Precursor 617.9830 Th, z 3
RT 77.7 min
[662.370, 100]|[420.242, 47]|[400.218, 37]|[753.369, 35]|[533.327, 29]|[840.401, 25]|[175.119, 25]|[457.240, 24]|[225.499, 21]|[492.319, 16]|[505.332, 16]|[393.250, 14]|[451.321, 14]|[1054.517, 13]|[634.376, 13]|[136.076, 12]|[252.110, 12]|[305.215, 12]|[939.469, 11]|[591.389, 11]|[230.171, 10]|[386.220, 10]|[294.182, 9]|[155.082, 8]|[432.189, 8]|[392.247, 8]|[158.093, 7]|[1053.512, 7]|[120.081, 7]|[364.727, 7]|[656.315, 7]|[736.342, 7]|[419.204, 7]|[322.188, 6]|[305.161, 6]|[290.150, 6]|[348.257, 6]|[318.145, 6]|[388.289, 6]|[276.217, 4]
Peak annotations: 175.119 [y_1 +R], 322.188 [y_2 +F], 656.315 [y_5 +GYN], 753.369 [y_6 +P], 840.401 [y_7 +S], 939.469 [y_8 +V], 1053.512 [y_9 +N], 420.242 [b_1 +[TMTpro]-D], 533.327 [b_2 +L], 662.370 [b_3 +E], 400.218 [b_4^2 +H], 457.240 [b_5^2 +N], 158.093 [y_1-17], 305.161 [y_2-17], 419.204 [y_3-17], 736.342 [y_6-17], 392.247 [a_1], 505.332 [a_2], 634.376 [a_3], 155.082 [int(PG)], 252.110 [int(HN)], 318.145 [int(PGY)], 432.189 [int(PGYN)], 120.081 [F immonium], 136.076 [Y immonium], 305.215 [intact tag]
Top hit: [TMTpro]-DLEHNVSPGYNFR
ID confidence: firm
Modifications: a TMTpro tag on the N-terminus | Chemical formula: C76[13C]7H123N21[15N]2O25 | Mass error: +1.9 ppm | Matched intensity: 77% | Bond coverage: 10 of 12 | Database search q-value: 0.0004 | Species: Rattus norvegicus | Precursor neutral mass: 1850.927 Da | Residues whose order the peaks leave open: G9-N11

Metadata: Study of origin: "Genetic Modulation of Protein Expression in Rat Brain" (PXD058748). Organism(s): Rattus norvegicus. Sample details: material: whole brain. The digesting enzyme was trypsin. Spectra from Orbitrap Fusion, fragmentation method HCD.